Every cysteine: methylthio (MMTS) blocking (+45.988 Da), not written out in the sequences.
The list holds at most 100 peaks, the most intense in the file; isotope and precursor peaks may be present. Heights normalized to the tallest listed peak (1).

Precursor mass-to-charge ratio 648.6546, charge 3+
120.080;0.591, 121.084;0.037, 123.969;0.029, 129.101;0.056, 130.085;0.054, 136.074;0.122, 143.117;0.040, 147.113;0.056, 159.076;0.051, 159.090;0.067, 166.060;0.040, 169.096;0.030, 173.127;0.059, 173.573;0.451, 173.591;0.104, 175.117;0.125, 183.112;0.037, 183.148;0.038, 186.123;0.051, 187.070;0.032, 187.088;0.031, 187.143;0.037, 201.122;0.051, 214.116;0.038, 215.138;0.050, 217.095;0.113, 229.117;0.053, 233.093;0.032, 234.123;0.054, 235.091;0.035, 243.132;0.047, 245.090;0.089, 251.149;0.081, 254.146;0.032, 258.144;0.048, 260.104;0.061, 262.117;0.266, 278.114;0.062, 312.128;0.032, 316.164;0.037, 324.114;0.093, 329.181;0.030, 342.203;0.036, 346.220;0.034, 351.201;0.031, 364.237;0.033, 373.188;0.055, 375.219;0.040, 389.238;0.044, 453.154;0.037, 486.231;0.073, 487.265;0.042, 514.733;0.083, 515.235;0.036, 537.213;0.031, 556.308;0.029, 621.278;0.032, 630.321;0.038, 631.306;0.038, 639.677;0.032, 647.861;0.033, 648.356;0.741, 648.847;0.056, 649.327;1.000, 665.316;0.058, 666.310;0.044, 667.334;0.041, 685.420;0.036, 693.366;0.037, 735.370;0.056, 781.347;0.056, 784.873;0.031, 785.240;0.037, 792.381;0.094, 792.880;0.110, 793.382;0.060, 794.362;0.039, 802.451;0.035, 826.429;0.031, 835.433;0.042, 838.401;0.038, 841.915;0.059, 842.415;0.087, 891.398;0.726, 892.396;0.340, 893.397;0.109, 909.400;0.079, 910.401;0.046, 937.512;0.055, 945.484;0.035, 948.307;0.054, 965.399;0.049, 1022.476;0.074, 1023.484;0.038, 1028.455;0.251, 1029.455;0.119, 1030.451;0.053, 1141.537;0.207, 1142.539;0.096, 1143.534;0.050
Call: FNVNNTILHPEIVECR [0.99]
Chemical formula: C84H134N24O25S2 | Mass error: +1.4 ppm | Backbone bonds with an ion: 10 of 15 | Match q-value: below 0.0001 | Source protein: Xaa-Pro dipeptidase (Pepd, Q11136) | Residues: 169-184 | Order not shown by the fragments: F1-N2, N5-I7, P10-E11, I12-V13
Peak labels: 175.117 = y1, 324.114 = y2, 453.154 = y3, 665.316 = y5, 891.398 = y7, 1028.455 = y8, 514.733 = y8(2+), 1141.537 = y9, 735.370 = y12(2+), 792.381 = y13(2+), 841.915 = y14(2+), 262.117 = b2, 245.090 = b2-NH3, 631.306 = b11-H2O(2+), 234.123 = a2, 186.123 = int(NV-CO), 187.143 = int(TI-CO), 201.122 = int(VE-CO), 214.116 = int(NV), 215.138 = int(TI), 229.117 = int(VE), 243.132 = int(EI), 251.149 = int(LH), 329.181 = int(NTI), 120.080 = imm. F, 121.084 = imm. F iso1, 515.235 = y8(2+) iso1, 792.880 = y13(2+) iso1, 793.382 = y13(2+) iso2, 842.415 = y14(2+) iso1, 892.396 = y7 iso1, 893.397 = y7 iso2, 1029.455 = y8 iso1, 1030.451 = y8 iso2, 1142.539 = y9 iso1, 1143.534 = y9 iso2

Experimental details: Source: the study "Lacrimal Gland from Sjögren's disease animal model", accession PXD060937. The sample was prepared from Mus musculus. Sample conditions: material: lacrimal gland; strain: NOR/LtJ (NOD-derived); health: Sjögren's disease model (dry eye); time: 38 weeks of age; extract: urea lysate, S-Trap tryptic digest. Peptides were produced with trypsin as the protease. Mass spectrometer Orbitrap Fusion ETD, fragmentation HCD.